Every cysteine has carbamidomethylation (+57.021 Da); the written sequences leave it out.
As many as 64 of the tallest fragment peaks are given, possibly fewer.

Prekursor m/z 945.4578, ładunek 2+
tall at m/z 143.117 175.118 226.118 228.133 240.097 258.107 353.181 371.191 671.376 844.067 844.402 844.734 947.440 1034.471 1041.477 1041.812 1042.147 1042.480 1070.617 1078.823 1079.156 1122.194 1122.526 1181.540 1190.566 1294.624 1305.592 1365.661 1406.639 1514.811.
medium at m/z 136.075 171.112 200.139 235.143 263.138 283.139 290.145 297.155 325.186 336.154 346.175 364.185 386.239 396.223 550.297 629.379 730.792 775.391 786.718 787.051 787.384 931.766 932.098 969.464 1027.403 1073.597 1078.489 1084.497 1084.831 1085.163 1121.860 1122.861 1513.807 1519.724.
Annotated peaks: 175.118 (y1 +R) | 550.297 (y4 +FVE) | 1190.566 (y10) | 1305.592 (y11 +D) | 1406.639 (y12 +T) | 1519.724 (y13 +L) | 258.107 (b2 +EQ) | 371.191 (b3 +L) | 1041.477 (b9) | 240.097 (b2-H2O) | 353.181 (b3-H2O) | 1042.480 (b9 M+1)
Candidate: EQLLTDPDEAVEFVER
Probability correct: 0.99
Matched intensity: 26% | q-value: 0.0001
Likely co-fragmented peptide: YVTYAIFSGDASVLDDR [z=2] - 263.138 (b2) | 290.145 (y2) | 364.185 (b3) | 775.391 (y7) | 947.440 (y9) | 1034.471 (y10) | 1181.540 (y11) | 1294.624 (y12) | 1365.661 (y13)

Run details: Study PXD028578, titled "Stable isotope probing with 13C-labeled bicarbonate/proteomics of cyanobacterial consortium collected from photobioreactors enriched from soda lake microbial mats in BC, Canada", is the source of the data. Peptides were produced with trypsin as the protease. Run on Q Exactive, fragmented with HCD.